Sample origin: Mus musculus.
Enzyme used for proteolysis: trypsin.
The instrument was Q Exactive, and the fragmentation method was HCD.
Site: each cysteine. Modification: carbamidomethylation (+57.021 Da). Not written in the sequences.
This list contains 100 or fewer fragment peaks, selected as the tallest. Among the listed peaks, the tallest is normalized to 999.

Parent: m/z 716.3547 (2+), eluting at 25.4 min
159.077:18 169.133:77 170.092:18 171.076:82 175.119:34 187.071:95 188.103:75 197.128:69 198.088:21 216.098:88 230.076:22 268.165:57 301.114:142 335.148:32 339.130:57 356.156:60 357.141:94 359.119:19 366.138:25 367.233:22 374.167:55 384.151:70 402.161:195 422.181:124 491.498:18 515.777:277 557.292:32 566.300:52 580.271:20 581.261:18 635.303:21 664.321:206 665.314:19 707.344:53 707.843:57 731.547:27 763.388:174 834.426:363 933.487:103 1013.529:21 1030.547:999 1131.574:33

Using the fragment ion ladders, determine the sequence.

The precursor's neutral mass is 1430.695 Da, given m/z 716.3547 and charge 2+.

Beginning at water plus a proton (19.018), read the y ions from the C-terminus:
y1 175.119: +156.101 = R
y2 335.148: +160.029 = C(+57.02)
y3 422.181: +87.033 = S
y(n) 664.321: +242.140 = a gap that may be E + L/I, or K + N (this step gives no order)
y(n) 763.388: +99.067 = V
y(n) 834.426: +71.038 = A
y(n) 933.487: +99.061 = V
y(n) 1030.547: +97.060 = P
The whole peptide (MH+) lies 401.16 above the last y ion, matching an unresolved gap

From the N-terminus, the b series, with one proton (1.007) as its origin:
b(n) 187.071: +186.064 = a gap that may be W, or A + D, or E + G (this step gives no order)
b(n) 301.114: +114.043 = N
b(n) 402.161: +101.047 = T

Together the steps give {186.064}NTPVAV{242.140}SCR, with each open stretch written as its mass.

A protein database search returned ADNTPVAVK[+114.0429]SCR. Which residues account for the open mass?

186.064 Da is AD, whose residues add up to 186.064.
242.140 Da is K[+114.0429], whose residues add up to 242.138.
Peptide mass: 1430.694 Da (calculated).

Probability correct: 99%
What each peak is:
159.08 → a2
169.13 → PV-CO internal
175.12 → y1
187.07 → b2
188.10 → NT-CO internal
197.13 → PV internal
198.09 → NT-H2O internal
216.10 → NT internal
230.08 → DN internal
268.17 → PVA internal
301.11 → b3
335.15 → y2
367.23 → PVAV internal
374.17 → a4
384.15 → b4-H2O
402.16 → b4
422.18 → y3
515.78 → y8++
557.29 → y9-H2O++
566.30 → y9++
580.27 → b6-H2O
581.26 → b6-NH3
664.32 → y4
707.34 → prec-H2O++
707.84 → prec-NH3++
763.39 → y5
834.43 → y6
933.49 → y7
1013.53 → y8-NH3
1030.55 → y8